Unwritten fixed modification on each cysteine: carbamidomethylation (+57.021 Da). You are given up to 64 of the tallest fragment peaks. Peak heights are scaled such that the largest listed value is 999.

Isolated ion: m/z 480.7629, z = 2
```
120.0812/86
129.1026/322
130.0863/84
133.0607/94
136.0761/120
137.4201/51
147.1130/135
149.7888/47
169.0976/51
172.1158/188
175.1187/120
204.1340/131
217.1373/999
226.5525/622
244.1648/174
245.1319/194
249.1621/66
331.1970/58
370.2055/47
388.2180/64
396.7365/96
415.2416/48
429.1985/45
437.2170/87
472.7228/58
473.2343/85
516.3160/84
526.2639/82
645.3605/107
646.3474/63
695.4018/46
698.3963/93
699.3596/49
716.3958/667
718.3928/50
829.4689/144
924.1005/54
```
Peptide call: MIAEKGSPK (confidence 99%)
Calculated monoisotopic mass: 959.5110 Da | Bond coverage: 8 of 8 | Species: Fervidobacterium changbaicum
Fragment annotation: 129.1026 (y1-18), 130.0863 (y1-17), 147.1130 (y1), 217.1373 (a2), 244.1648 (y2), 245.1319 (b2), 331.1970 (y3), 370.2055 (y4-18), 388.2180 (y4), 415.2416 (y8^2), 516.3160 (y5), 645.3605 (y6), 716.3958 (y7), 829.4689 (y8)

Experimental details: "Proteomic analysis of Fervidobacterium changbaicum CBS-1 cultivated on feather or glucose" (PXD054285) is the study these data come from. Biological source: Fervidobacterium changbaicum. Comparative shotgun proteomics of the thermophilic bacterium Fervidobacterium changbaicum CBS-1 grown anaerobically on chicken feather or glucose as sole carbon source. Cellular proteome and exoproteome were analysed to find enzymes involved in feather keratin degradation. Conditions of this sample: strain: CBS-1; genome: CP026721. Digest: trypsin. Acquired on Orbitrap Exploris 480.